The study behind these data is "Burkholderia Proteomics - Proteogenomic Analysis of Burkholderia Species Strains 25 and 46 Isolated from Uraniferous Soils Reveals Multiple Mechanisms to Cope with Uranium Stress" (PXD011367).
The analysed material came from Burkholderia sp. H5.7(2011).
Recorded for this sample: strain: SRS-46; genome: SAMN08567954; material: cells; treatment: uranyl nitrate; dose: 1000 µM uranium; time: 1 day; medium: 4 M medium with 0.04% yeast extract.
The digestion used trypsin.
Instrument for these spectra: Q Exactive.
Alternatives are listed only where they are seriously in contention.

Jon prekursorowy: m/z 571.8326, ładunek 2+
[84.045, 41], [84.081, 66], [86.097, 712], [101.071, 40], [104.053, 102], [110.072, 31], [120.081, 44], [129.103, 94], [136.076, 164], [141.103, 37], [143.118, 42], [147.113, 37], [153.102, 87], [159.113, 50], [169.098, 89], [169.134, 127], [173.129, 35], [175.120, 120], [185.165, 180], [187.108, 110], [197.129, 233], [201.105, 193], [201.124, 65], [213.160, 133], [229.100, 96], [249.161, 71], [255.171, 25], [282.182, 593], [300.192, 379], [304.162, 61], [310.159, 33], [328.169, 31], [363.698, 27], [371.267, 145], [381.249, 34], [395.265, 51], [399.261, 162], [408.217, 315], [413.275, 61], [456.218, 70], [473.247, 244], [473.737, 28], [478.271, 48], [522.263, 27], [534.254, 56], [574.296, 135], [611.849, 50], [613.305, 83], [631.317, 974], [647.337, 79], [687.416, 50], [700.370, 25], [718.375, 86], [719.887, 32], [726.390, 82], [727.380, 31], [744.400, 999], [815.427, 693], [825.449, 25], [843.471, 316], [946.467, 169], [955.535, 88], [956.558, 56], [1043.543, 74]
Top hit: VSLVIGTPGGSR
Confidence: 99%
Alternative assignments: nothing close
Mods: none; Molecular formula: C49H87N15O16; Monoisotopic mass: 1141.6455 Da; Mass error: +4.5 ppm; Explained intensity: 62%; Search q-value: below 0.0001
Fragment matches:
[84.045, 41] = n/a, [84.081, 66] = n/a, [86.097, 712] = imm L/I, [101.071, 40] = n/a, [104.053, 102] = n/a, [110.072, 31] = n/a, [120.081, 44] = n/a, [129.103, 94] = n/a, [136.076, 164] = n/a, [141.103, 37] = n/a, [143.118, 42] = n/a, [147.113, 37] = n/a, [153.102, 87] = n/a, [159.113, 50] = a(2), [169.098, 89] = b(2)-H2O, [169.134, 127] = n/a, [173.129, 35] = int SL-CO, [175.120, 120] = y(1), [185.165, 180] = int LV-CO, [187.108, 110] = b(2), [197.129, 233] = n/a, [201.105, 193] = n/a, [201.124, 65] = int SL, [213.160, 133] = int LV, [229.100, 96] = n/a, [249.161, 71] = n/a, [255.171, 25] = n/a, [282.182, 593] = b(3)-H2O, [300.192, 379] = b(3), [304.162, 61] = n/a, [310.159, 33] = n/a, [328.169, 31] = n/a, [363.698, 27] = y(8)-H2O++, [371.267, 145] = a(4), [381.249, 34] = b(4)-H2O, [395.265, 51] = n/a, [399.261, 162] = b(4), [408.217, 315] = n/a, [413.275, 61] = int SLVI, [456.218, 70] = y(5)-NH3, [473.247, 244] = y(5), [473.737, 28] = n/a, [478.271, 48] = n/a, [522.263, 27] = n/a, [534.254, 56] = n/a, [574.296, 135] = y(6), [611.849, 50] = n/a, [613.305, 83] = y(7)-H2O, [631.317, 974] = y(7), [647.337, 79] = n/a, [687.416, 50] = n/a, [700.370, 25] = n/a, [718.375, 86] = n/a, [719.887, 32] = n/a, [726.390, 82] = y(8)-H2O, [727.380, 31] = y(8)-NH3, [744.400, 999] = y(8), [815.427, 693] = n/a, [825.449, 25] = n/a, [843.471, 316] = y(9), [946.467, 169] = n/a, [955.535, 88] = n/a, [956.558, 56] = y(10), [1043.543, 74] = n/a
Likely co-fragmented peptide: VPMPALTEER (2+), giving b(2) 197.129, y(2) 304.162, b(3) 328.169, y(4) 534.254, y(5) 647.337, y(6) 718.375, y(7) 815.427, y(8) 946.467